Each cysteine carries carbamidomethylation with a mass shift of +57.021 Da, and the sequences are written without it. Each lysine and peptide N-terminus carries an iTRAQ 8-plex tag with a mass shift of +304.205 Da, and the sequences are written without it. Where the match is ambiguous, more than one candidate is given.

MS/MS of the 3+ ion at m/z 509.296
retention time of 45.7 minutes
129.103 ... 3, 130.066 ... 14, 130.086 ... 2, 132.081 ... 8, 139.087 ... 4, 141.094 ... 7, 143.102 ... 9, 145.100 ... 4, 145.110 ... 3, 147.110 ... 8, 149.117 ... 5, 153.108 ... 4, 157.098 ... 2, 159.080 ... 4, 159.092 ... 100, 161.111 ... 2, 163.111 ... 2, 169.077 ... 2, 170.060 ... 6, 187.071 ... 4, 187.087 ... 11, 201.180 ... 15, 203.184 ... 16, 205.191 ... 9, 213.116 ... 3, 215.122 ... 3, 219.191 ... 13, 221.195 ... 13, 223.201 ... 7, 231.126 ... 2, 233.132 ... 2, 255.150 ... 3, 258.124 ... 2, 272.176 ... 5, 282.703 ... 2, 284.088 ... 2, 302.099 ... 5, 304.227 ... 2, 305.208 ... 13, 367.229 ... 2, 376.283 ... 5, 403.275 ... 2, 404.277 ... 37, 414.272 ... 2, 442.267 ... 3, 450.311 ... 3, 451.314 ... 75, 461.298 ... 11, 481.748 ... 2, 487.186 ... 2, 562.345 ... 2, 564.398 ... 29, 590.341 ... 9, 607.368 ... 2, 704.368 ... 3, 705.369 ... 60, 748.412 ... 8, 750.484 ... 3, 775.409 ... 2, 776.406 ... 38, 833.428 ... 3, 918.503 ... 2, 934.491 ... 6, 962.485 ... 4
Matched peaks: 451.314 (y(1)); 564.398 (y(2)); 282.703 (y(2) 2+); 750.484 (y(3)); 404.277 (b(1)); 461.298 (b(2)); 590.341 (b(3)); 705.369 (b(4)); 776.406 (b(5)); 962.485 (b(6)); 367.229 (y(3)-NH3 2+); 376.283 (a(1)); 562.345 (a(3)); 748.412 (a(5)); 934.491 (a(6)); 187.071 (internal-GE); 258.124 (internal-AW); 284.088 (internal-GED-H2O); 302.099 (internal-GED); 159.092 (imm W)
Suggested sequence: VGEDAWIK
Match confidence: almost certain
Modifications: only the fixed ones
Elemental formula: C56[13C]14H112N16[15N]2O19
Theoretical neutral mass: 1524.8762 Da
Share of listed intensity explained: 64%
Bonds covered: 7 of 7
Neutral mass: 1524.866 Da
Order taken from the database: none

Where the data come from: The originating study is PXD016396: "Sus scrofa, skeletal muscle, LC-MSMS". Sample species: Sus scrofa domesticus. Proteins were digested with trypsin. Fragmentation was carried out by HCD, with Orbitrap Fusion as the instrument.